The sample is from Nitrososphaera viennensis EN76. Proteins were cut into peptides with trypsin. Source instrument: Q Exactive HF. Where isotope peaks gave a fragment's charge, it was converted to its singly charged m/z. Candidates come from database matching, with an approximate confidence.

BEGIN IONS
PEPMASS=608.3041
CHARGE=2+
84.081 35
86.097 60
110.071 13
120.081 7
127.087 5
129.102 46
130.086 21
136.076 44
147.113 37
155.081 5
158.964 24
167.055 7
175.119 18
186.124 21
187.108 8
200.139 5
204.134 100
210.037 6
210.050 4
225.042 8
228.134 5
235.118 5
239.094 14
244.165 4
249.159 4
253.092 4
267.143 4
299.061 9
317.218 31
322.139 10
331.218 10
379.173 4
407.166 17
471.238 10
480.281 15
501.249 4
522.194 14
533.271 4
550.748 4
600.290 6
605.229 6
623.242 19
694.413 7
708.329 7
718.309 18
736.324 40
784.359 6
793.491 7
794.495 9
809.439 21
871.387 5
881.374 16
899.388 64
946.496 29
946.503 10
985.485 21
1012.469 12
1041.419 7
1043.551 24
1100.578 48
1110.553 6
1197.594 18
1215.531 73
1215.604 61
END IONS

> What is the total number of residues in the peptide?
Its length is 11 residues.

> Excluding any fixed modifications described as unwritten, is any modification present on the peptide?
Negative.

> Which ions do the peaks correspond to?
mz,ion
204.134,y2
899.388,b8
1215.604,p
86.097,immonium L/I
1100.578,y10
129.102,y1-H2O
136.076,immonium Y
736.324,b7
147.113,y1
84.081,immonium K-NH3
317.218,y3
946.496,y8
1043.551,y9
186.124,y2-H2O
809.439,y7
130.086,y1-NH3
623.242,b6
718.309,b7-H2O
407.166,b4
881.374,b8-H2O
480.281,y4
522.194,b5
110.071,immonium H
1012.469,b9
187.108,y2-NH3
694.413,y6
708.329,a7
605.229,b6-H2O
155.081,internal GP
235.118,internal PH
127.087,internal GP-CO
379.173,a4
253.092,internal HD

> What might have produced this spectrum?
DGPHDTIYIGK (prob. 0.99)

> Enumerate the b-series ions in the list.
b4, b5, b6, b7, b8 and b9.

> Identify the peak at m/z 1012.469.
The signal at m/z 1012.469 is annotated b9: the first 9 residues (DGPHDTIYI), charge 1+.